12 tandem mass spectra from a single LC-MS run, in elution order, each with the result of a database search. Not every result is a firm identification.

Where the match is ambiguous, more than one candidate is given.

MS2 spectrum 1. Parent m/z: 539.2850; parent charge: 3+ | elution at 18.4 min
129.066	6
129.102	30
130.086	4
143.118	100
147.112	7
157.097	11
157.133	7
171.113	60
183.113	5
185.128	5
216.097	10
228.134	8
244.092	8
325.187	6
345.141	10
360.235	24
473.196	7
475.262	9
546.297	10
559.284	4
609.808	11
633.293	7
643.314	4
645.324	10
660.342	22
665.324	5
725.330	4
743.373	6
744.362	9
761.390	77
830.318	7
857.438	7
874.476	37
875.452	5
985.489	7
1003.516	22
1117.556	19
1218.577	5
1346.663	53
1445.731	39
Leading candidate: AVVGATNEITNADGRK (confidence 0.99)
Calculated monoisotopic mass: 1614.8325 Da | Precursor error: +0.4 ppm | Matched intensity: 90% | Bond coverage: 13 of 15 | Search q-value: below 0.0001 | Source protein: Septin-type G domain-containing protein (SMACR_00919, A0A8S8ZRU6) | Neutral mass: 1614.833 Da
Peak labels:
129.066	6	internal GA
129.102	30	y1-18
130.086	4	y1-17
143.118	100	a2
147.112	7	y1
157.097	11	internal VG
157.133	7	n/a
171.113	60	b2
183.113	5	n/a
185.128	5	n/a
216.097	10	internal TN
228.134	8	internal VGA
244.092	8	internal NE
325.187	6	n/a
345.141	10	internal TNE
360.235	24	y3
473.196	7	n/a
475.262	9	y4
546.297	10	y5
559.284	4	y10^2
609.808	11	y11^2
633.293	7	n/a
643.314	4	y6-17
645.324	10	y12^2
660.342	22	y6
665.324	5	y13-17^2
725.330	4	n/a
743.373	6	y7-18
744.362	9	y7-17
761.390	77	y7
830.318	7	n/a
857.438	7	n/a
874.476	37	y8
875.452	5	n/a
985.489	7	n/a
1003.516	22	y9
1117.556	19	y10
1218.577	5	n/a
1346.663	53	y13
1445.731	39	y14

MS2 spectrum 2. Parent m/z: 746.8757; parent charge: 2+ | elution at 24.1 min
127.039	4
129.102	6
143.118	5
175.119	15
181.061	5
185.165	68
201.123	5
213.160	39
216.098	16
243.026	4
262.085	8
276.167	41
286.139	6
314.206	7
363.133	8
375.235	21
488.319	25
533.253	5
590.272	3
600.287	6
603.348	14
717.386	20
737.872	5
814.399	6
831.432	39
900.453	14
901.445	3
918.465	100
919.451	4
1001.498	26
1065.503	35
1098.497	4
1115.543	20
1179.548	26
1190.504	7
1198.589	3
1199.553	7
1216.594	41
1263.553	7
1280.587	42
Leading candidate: IVTNM[Oxidation]SNNDLVTR (confidence 0.99)
Calculated monoisotopic mass: 1491.7351 Da | Precursor error: +1.1 ppm | Matched intensity: 91% | Bond coverage: 11 of 12 | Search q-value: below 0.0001 | Source protein: Pyrroloquinoline quinone-dependent pyranose dehydrogenase beta-propeller domain-containing protein (SMACR_09305, A0A8S8ZWW0) | Neutral mass: 1491.737 Da
Peak labels:
127.039	4	n/a
129.102	6	n/a
143.118	5	n/a
175.119	15	y1
181.061	5	n/a
185.165	68	a2
201.123	5	internal VT
213.160	39	b2
216.098	16	internal TN
243.026	4	n/a
262.085	8	internal NM[Oxidation]
276.167	41	y2
286.139	6	n/a
314.206	7	b3
363.133	8	internal TNM[Oxidation]
375.235	21	y3
488.319	25	y4
533.253	5	y9^2
590.272	3	y10^2
600.287	6	n/a
603.348	14	y5
717.386	20	y6
737.872	5	precursor-18^2
814.399	6	y7-17
831.432	39	y7
900.453	14	y8-18
901.445	3	y8-17
918.465	100	y8
919.451	4	n/a
1001.498	26	y9-64
1065.503	35	y9
1098.497	4	n/a
1115.543	20	y10-64
1179.548	26	y10
1190.504	7	n/a
1198.589	3	n/a
1199.553	7	n/a
1216.594	41	y11-64
1263.553	7	y11-17
1280.587	42	y11

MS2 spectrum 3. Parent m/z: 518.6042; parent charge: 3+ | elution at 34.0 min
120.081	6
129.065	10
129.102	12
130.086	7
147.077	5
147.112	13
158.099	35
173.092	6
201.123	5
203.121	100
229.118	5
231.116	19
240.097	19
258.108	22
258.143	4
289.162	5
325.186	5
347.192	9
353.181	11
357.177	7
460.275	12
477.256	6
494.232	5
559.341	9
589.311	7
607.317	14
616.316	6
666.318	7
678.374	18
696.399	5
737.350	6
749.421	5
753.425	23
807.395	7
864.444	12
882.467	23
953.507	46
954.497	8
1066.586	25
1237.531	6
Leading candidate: MVEQIAEGHVLAEK (confidence 0.99)
Calculated monoisotopic mass: 1552.7919 Da | Precursor error: -0.7 ppm | Matched intensity: 68% | Bond coverage: 10 of 13 | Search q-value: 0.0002 | Source protein: Uncharacterized protein (SMACR_00871, A0A8S9A7H8) | Neutral mass: 1552.791 Da
Peak labels:
120.081	6	n/a
129.065	10	n/a
129.102	12	y1-18
130.086	7	y1-17
147.077	5	n/a
147.112	13	y1
158.099	35	n/a
173.092	6	n/a
201.123	5	internal VE-28
203.121	100	a2
229.118	5	internal VE
231.116	19	b2
240.097	19	internal EQ-18
258.108	22	internal EQ
258.143	4	y2-18
289.162	5	n/a
325.186	5	n/a
347.192	9	y3
353.181	11	n/a
357.177	7	internal VEQ
460.275	12	y4
477.256	6	y9^2
494.232	5	n/a
559.341	9	y5
589.311	7	y11-17^2
607.317	14	n/a
616.316	6	n/a
666.318	7	n/a
678.374	18	n/a
696.399	5	y6
737.350	6	n/a
749.421	5	n/a
753.425	23	y7
807.395	7	n/a
864.444	12	n/a
882.467	23	y8
953.507	46	y9
954.497	8	n/a
1066.586	25	y10
1237.531	6	n/a

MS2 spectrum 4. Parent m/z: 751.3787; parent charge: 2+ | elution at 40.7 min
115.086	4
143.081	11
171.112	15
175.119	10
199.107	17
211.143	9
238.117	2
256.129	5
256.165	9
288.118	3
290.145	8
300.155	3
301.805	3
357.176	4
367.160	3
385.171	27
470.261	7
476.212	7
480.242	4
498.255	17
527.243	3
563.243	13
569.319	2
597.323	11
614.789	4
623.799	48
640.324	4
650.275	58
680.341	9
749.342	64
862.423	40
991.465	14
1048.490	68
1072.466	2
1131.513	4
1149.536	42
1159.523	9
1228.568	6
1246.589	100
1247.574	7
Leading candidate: AALPTGEIVSSGEDR (confidence 0.99)
Calculated monoisotopic mass: 1500.7420 Da | Precursor error: +0.6 ppm | Matched intensity: 93% | Bond coverage: 12 of 14 | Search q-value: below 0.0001 | Source protein: Uncharacterized protein (SMACR_01567, A0A8S9A1I9) | Neutral mass: 1500.743 Da
Peak labels:
115.086	4	a2
143.081	11	b2
171.112	15	internal PT-28
175.119	10	y1
199.107	17	internal PT
211.143	9	internal LP
238.117	2	internal PTG-18
256.129	5	internal PTG
256.165	9	b3
288.118	3	internal TGE
290.145	8	y2
300.155	3	internal GEI
301.805	3	n/a
357.176	4	n/a
367.160	3	n/a
385.171	27	internal PTGE
470.261	7	n/a
476.212	7	y4
480.242	4	n/a
498.255	17	internal PTGEI
527.243	3	n/a
563.243	13	y5
569.319	2	n/a
597.323	11	internal PTGEIV
614.789	4	y12-18^2
623.799	48	y12^2
640.324	4	b7
650.275	58	y6
680.341	9	y13^2
749.342	64	y7
862.423	40	y8
991.465	14	y9
1048.490	68	y10
1072.466	2	n/a
1131.513	4	n/a
1149.536	42	y11
1159.523	9	n/a
1228.568	6	y12-18
1246.589	100	y12
1247.574	7	n/a

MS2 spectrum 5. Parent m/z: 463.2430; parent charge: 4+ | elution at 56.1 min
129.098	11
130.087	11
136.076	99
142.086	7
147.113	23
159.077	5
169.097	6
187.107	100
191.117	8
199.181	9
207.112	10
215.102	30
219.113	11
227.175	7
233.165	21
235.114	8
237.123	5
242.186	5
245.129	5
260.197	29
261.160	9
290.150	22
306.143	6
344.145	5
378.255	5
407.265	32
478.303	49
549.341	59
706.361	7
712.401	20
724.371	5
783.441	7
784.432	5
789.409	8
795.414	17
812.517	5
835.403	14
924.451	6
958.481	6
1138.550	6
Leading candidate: DVEPHKFVN[Deamidated]AYAAFLK (confidence 0.95)
Calculated monoisotopic mass: 1848.9410 Da | Precursor error: +1.0 ppm | Matched intensity: 81% | Bond coverage: 9 of 15 | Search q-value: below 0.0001 | Source protein: 40S ribosomal protein S19 (SMACR_02105, A0A8S8ZGC6) | Neutral mass: 1848.943 Da
Peak labels:
129.098	11	n/a
130.087	11	y1-17
136.076	99	imm(Y)
142.086	7	n/a
147.113	23	y1
159.077	5	n/a
169.097	6	n/a
187.107	100	a2
191.117	8	internal AF-28
199.181	9	n/a
207.112	10	n/a
215.102	30	b2
219.113	11	internal AF
227.175	7	n/a
233.165	21	internal FL-28
235.114	8	n/a
237.123	5	n/a
242.186	5	y2-18
245.129	5	n/a
260.197	29	y2
261.160	9	internal FL
290.150	22	internal AAF
306.143	6	internal AYA
344.145	5	b3
378.255	5	n/a
407.265	32	y3
478.303	49	y4
549.341	59	y5
706.361	7	n/a
712.401	20	y6
724.371	5	n/a
783.441	7	y7
784.432	5	n/a
789.409	8	n/a
795.414	17	n/a
812.517	5	n/a
835.403	14	b7-18
924.451	6	n/a
958.481	6	n/a
1138.550	6	b10

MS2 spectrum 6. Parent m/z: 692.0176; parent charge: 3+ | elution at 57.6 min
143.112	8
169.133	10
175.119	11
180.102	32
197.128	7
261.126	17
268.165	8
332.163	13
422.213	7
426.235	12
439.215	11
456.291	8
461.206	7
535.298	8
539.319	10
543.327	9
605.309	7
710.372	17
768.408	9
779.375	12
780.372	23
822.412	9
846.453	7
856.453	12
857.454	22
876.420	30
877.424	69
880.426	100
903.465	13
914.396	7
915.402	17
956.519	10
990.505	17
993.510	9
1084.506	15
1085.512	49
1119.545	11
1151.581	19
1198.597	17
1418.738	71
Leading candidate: RAEDLLSAVESGSSQ[Deamidated]SPLAR (confidence 0.70)
Neutral mass: 2073.031 Da
Peak labels:
143.112	8	n/a
169.133	10	n/a
175.119	11	y1
180.102	32	n/a
197.128	7	n/a
261.126	17	n/a
268.165	8	n/a
332.163	13	n/a
422.213	7	n/a
426.235	12	n/a
439.215	11	n/a
456.291	8	y4
461.206	7	n/a
535.298	8	n/a
539.319	10	n/a
543.327	9	y5
605.309	7	n/a
710.372	17	n/a
768.408	9	n/a
779.375	12	n/a
780.372	23	n/a
822.412	9	n/a
846.453	7	n/a
856.453	12	b8
857.454	22	n/a
876.420	30	n/a
877.424	69	n/a
880.426	100	n/a
903.465	13	y9
914.396	7	n/a
915.402	17	n/a
956.519	10	n/a
990.505	17	n/a
993.510	9	n/a
1084.506	15	n/a
1085.512	49	n/a
1119.545	11	y11
1151.581	19	n/a
1198.597	17	n/a
1418.738	71	n/a

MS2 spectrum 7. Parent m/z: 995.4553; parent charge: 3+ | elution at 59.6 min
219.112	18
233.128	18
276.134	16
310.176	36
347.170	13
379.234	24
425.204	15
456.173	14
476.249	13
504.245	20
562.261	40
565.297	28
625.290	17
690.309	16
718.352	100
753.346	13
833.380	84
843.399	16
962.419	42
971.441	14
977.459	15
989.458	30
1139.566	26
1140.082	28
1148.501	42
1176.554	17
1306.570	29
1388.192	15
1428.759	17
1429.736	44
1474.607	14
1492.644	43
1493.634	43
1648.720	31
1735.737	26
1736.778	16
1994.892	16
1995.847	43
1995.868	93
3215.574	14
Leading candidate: AFQGTEGLGQPYSGVGEGTWEN[Deamidated]GVHDYK (confidence 0.90)
Calculated monoisotopic mass: 2983.3260 Da | Precursor error: +6.0 ppm | Matched intensity: 61% | Bond coverage: 14 of 27 | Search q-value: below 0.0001 | Source protein: chitinase (SMACR_06074, A0A8S8ZG41) | Neutral mass: 2983.344 Da
Peak labels:
219.112	18	b2
233.128	18	n/a
276.134	16	internal FQ
310.176	36	y2
347.170	13	b3
379.234	24	n/a
425.204	15	y3
456.173	14	n/a
476.249	13	n/a
504.245	20	internal PYSGV
562.261	40	y4
565.297	28	n/a
625.290	17	n/a
690.309	16	n/a
718.352	100	y6
753.346	13	n/a
833.380	84	y7
843.399	16	b9-18
962.419	42	y8
971.441	14	n/a
977.459	15	n/a
989.458	30	b10
1139.566	26	n/a
1140.082	28	n/a
1148.501	42	y9
1176.554	17	n/a
1306.570	29	y11
1388.192	15	n/a
1428.759	17	n/a
1429.736	44	n/a
1474.607	14	y13-18
1492.644	43	y13
1493.634	43	n/a
1648.720	31	y15
1735.737	26	y16
1736.778	16	n/a
1994.892	16	n/a
1995.847	43	n/a
1995.868	93	y18
3215.574	14	n/a

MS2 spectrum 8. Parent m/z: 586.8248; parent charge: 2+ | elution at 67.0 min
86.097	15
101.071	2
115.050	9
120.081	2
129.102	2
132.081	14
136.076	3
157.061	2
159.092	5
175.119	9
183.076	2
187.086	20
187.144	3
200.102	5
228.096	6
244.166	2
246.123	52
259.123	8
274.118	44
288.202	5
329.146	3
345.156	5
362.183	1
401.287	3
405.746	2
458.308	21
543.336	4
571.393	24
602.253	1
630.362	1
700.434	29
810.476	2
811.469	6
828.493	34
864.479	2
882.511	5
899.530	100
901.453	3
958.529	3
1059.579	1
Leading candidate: SWAQELGLIR (confidence 0.99)
Calculated monoisotopic mass: 1171.6350 Da | Precursor error: +0.1 ppm | Matched intensity: 80% | Bond coverage: 8 of 9 | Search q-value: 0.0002 | Source protein: ATP citrate synthase (acl1, A0A8S8ZNB4) | Neutral mass: 1171.635 Da
Peak labels:
86.097	15	imm(L/I)
101.071	2	imm(Q)
115.050	9	n/a
120.081	2	n/a
129.102	2	n/a
132.081	14	n/a
136.076	3	n/a
157.061	2	n/a
159.092	5	imm(W)
175.119	9	y1
183.076	2	n/a
187.086	20	n/a
187.144	3	n/a
200.102	5	internal AQ
228.096	6	n/a
244.166	2	n/a
246.123	52	a2
259.123	8	n/a
274.118	44	b2
288.202	5	y2
329.146	3	internal AQE
345.156	5	b3
362.183	1	n/a
401.287	3	y3
405.746	2	y7-18^2
458.308	21	y4
543.336	4	n/a
571.393	24	y5
602.253	1	b5
630.362	1	n/a
700.434	29	y6
810.476	2	y7-18
811.469	6	y7-17
828.493	34	y7
864.479	2	n/a
882.511	5	y8-17
899.530	100	y8
901.453	3	n/a
958.529	3	n/a
1059.579	1	n/a

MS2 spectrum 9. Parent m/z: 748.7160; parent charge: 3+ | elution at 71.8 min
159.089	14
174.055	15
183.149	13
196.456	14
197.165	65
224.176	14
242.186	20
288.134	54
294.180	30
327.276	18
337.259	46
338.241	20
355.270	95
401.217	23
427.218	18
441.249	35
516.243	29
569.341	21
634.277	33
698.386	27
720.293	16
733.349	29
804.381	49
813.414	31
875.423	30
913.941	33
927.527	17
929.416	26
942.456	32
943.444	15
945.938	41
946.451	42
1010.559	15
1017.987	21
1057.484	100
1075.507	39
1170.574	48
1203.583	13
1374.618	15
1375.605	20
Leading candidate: KLLPW[Trp->Kynurenin]LDGM[Oxidation]LDEDEKFFK (confidence 0.85)
Calculated monoisotopic mass: 2243.1184 Da | Precursor error: +3.5 ppm | Matched intensity: 57% | Bond coverage: 12 of 17 | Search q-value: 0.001 | Source protein: Fructose-bisphosphate aldolase (SMACR_08213, A0A8S8ZDL3) | Neutral mass: 2243.126 Da
Peak labels:
159.089	14	imm(W)
174.055	15	n/a
183.149	13	n/a
196.456	14	n/a
197.165	65	n/a
224.176	14	b2-18
242.186	20	b2
288.134	54	internal PW[Trp->Kynurenin]
294.180	30	y2
327.276	18	a3
337.259	46	b3-18
338.241	20	b3-17
355.270	95	b3
401.217	23	internal LPW[Trp->Kynurenin]
427.218	18	n/a
441.249	35	y3
516.243	29	internal PW[Trp->Kynurenin]LD
569.341	21	y4
634.277	33	n/a
698.386	27	y5
720.293	16	n/a
733.349	29	n/a
804.381	49	n/a
813.414	31	y6
875.423	30	n/a
913.941	33	n/a
927.527	17	b8
929.416	26	n/a
942.456	32	y7
943.444	15	n/a
945.938	41	n/a
946.451	42	n/a
1010.559	15	b9-64
1017.987	21	n/a
1057.484	100	y8
1075.507	39	n/a
1170.574	48	y9
1203.583	13	n/a
1374.618	15	y11
1375.605	20	n/a

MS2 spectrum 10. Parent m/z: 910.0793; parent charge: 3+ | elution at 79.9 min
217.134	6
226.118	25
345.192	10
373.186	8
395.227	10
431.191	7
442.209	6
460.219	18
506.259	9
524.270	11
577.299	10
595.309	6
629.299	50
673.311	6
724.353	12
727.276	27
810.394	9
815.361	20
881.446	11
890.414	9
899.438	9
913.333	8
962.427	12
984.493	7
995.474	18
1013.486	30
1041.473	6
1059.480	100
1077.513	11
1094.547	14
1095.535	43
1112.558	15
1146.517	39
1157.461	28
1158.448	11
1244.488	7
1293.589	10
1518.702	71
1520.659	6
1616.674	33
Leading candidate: QPTITAESANVPGAFSPFGEPSGSGS[Phospho]R (confidence 0.40); or QPTITAESANVPGAFSPFGEPSGS[Phospho]GSR (confidence 0.30); or QPTITAESANVPGAFSPFGEPS[Phospho]GSGSR (confidence 0.20)
Source protein: EDE1 protein (SMACR_08160, A0A8S8ZCT8) | Neutral mass: 2727.216 Da
Peak labels for the first candidate:
217.134	6	n/a
226.118	25	b2
345.192	10	n/a
373.186	8	internal PGAF
395.227	10	n/a
431.191	7	internal PFGE
442.209	6	n/a
460.219	18	internal PGAFS
506.259	9	n/a
524.270	11	b5-17
577.299	10	n/a
595.309	6	b6-17
629.299	50	y7-98
673.311	6	n/a
724.353	12	b7-17
727.276	27	y7
810.394	9	b8-18
815.361	20	y9-98
881.446	11	n/a
890.414	9	n/a
899.438	9	b9
913.333	8	y9
962.427	12	y10-98
984.493	7	n/a
995.474	18	b10-18
1013.486	30	b10
1041.473	6	n/a
1059.480	100	y11-98
1077.513	11	n/a
1094.547	14	b11-18
1095.535	43	b11-17
1112.558	15	b11
1146.517	39	y12-98
1157.461	28	y11
1158.448	11	n/a
1244.488	7	y12
1293.589	10	y13-98
1518.702	71	y16-98
1520.659	6	n/a
1616.674	33	y16

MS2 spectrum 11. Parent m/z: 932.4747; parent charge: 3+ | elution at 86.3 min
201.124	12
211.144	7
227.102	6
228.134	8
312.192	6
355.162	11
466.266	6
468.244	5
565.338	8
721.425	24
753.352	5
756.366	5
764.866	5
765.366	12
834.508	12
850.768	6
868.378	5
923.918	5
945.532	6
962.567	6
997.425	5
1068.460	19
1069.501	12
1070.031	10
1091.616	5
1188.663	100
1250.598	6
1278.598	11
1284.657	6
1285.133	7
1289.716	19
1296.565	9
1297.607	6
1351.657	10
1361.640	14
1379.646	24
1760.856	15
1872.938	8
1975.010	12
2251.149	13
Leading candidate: DLPPNEWKDEAPLTPEQLGVVTFAK picked at isotope +1 (confidence 0.90)
Calculated monoisotopic mass: 2793.4225 Da | Matched intensity: 48% | Bond coverage: 8 of 24 | Neutral mass: 2794.402 Da (M+1 peak)
Peak labels:
201.124	12	a2
211.144	7	internal LP
227.102	6	internal PE
228.134	8	n/a
312.192	6	internal PLT
355.162	11	internal PEQ
466.266	6	y4
468.244	5	internal PEQL
565.338	8	y5
721.425	24	y7
753.352	5	n/a
756.366	5	n/a
764.866	5	n/a
765.366	12	n/a
834.508	12	y8
850.768	6	n/a
868.378	5	n/a
923.918	5	n/a
945.532	6	n/a
962.567	6	y9
997.425	5	n/a
1068.460	19	n/a
1069.501	12	n/a
1070.031	10	n/a
1091.616	5	y10
1188.663	100	y11
1250.598	6	n/a
1278.598	11	n/a
1284.657	6	n/a
1285.133	7	n/a
1289.716	19	y12
1296.565	9	n/a
1297.607	6	n/a
1351.657	10	n/a
1361.640	14	n/a
1379.646	24	n/a
1760.856	15	n/a
1872.938	8	n/a
1975.010	12	n/a
2251.149	13	n/a

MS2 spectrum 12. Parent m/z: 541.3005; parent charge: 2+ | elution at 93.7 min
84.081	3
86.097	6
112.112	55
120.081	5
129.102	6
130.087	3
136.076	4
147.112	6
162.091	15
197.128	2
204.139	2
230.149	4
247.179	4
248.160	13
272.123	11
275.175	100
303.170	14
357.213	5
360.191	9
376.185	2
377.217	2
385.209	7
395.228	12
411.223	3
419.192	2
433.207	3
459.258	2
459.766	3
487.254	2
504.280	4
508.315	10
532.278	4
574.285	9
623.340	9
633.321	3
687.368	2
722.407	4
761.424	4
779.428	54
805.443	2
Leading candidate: [Delta:H(2)C(2)]-YLGVDLFTK (confidence 0.75)
Neutral mass: 1080.586 Da
Peak labels:
84.081	3	imm(K-17)
86.097	6	imm(L/I)
112.112	55	n/a
120.081	5	imm(F)
129.102	6	y1-18
130.087	3	y1-17
136.076	4	imm(Y)
147.112	6	y1
162.091	15	a1
197.128	2	n/a
204.139	2	n/a
230.149	4	y2-18
247.179	4	n/a
248.160	13	y2
272.123	11	internal GVD
275.175	100	a2
303.170	14	b2
357.213	5	n/a
360.191	9	b3
376.185	2	internal DLF
377.217	2	y3-18
385.209	7	internal LGVD
395.228	12	y3
411.223	3	n/a
419.192	2	n/a
433.207	3	n/a
459.258	2	b4
459.766	3	n/a
487.254	2	n/a
504.280	4	n/a
508.315	10	y4
532.278	4	n/a
574.285	9	b5
623.340	9	y5
633.321	3	n/a
687.368	2	b6
722.407	4	y6
761.424	4	y7-18
779.428	54	y7
805.443	2	n/a

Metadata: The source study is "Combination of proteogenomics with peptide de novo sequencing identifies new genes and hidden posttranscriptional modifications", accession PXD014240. The sample under study is from Sordaria macrospora. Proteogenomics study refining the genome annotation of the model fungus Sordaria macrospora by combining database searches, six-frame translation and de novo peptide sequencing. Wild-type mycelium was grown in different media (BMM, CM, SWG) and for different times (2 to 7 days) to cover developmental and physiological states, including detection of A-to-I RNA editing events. Sample conditions: strain: R19027 (wild type); genotype: wild type; genome: PRJNA391581; material: mycelium; time: 7 days; medium: BMM liquid medium; method: trypsin digestion, pH 8. Digestion: trypsin.